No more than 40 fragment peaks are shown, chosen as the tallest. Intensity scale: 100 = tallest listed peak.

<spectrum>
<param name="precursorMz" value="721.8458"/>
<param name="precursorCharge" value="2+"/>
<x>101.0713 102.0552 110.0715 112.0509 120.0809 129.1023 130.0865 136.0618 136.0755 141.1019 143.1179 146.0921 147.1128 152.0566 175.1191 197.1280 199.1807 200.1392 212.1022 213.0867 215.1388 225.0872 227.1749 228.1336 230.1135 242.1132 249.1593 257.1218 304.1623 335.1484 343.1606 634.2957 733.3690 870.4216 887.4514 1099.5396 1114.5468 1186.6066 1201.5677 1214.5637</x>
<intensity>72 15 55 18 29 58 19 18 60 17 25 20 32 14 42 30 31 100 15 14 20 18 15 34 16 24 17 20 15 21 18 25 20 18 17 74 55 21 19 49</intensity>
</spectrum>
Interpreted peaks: {"y9": 1114.5468, "H immonium": 110.0715, "y1": 175.1191, "F immonium": 120.0809, "y5": 634.2957, "b2": 242.1132, "y2": 335.1484, "y6": 733.3690, "y10": 1201.5677, "y7": 870.4216, "E immonium": 102.0552}
Match: (+57.02)-SPSPFHVVAEC(+57.02)R
Confidence: low, 55%
Competing matches: another sequence or form, low, 45%
Observed mass: 1441.677 Da

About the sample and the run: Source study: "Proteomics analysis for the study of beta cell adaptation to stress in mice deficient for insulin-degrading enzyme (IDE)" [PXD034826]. The biological source of the sample is Mus musculus. The proteins underwent trypsin digestion. Spectrometer: timsTOF. Processing: isotope clusters collapsed and converted to charge 1; other peaks left as measured.